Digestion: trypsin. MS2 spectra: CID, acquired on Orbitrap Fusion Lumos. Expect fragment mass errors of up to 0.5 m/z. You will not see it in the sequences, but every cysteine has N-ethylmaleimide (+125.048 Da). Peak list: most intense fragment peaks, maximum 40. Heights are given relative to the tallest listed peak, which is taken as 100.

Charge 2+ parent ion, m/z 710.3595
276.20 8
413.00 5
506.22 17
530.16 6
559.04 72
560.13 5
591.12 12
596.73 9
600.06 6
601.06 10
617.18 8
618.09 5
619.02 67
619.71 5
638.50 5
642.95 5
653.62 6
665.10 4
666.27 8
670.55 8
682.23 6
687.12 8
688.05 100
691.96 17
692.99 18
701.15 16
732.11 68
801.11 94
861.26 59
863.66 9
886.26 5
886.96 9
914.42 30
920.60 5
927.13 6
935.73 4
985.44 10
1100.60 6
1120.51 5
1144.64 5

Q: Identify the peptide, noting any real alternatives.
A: GYVDAIIEPADTR
How sure: firm, 99%

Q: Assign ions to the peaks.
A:
ion	m/z
y2	276.20
b5	506.22
y5	559.04
y5 isotope	560.13
a6 or y11-H2O^2+	591.12
y11^2+	600.06
b6-H2O	601.06
b6	619.02
y6	688.05
precursor-H2O^2+	701.15
b7	732.11
y7	801.11
b8	861.26
y8	914.42
y9	985.44

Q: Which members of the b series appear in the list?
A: b5, b6, b7 and b8.

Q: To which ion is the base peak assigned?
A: The identity of the m/z 688.05 peak is y6: the last 6 residues (EPADTR), charge 1+.

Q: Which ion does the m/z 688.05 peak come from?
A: m/z 688.05 represents y6, namely the last 6 residues (EPADTR), charge 1+.